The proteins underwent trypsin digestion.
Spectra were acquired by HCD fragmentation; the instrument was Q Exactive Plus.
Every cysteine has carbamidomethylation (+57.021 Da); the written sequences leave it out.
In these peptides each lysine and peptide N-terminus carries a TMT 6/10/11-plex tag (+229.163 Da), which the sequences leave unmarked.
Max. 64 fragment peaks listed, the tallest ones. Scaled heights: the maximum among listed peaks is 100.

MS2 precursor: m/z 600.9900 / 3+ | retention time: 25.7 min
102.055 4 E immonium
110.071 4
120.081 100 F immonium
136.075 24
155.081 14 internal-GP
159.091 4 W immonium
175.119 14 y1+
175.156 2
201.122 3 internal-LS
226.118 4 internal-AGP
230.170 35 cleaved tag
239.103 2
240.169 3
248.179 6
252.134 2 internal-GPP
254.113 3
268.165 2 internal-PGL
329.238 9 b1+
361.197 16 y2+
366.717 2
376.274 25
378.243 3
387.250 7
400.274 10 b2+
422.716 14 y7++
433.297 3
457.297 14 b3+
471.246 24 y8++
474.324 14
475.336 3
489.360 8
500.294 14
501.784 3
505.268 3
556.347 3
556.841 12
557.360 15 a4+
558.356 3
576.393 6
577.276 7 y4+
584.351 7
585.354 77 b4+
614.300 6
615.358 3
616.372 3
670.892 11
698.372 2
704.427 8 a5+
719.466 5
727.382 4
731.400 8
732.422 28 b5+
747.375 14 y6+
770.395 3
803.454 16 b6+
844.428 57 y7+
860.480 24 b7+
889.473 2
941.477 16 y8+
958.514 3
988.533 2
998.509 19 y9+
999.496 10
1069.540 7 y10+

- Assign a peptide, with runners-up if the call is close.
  {"VAGQFAGPPGLSEWR": "almost certain"}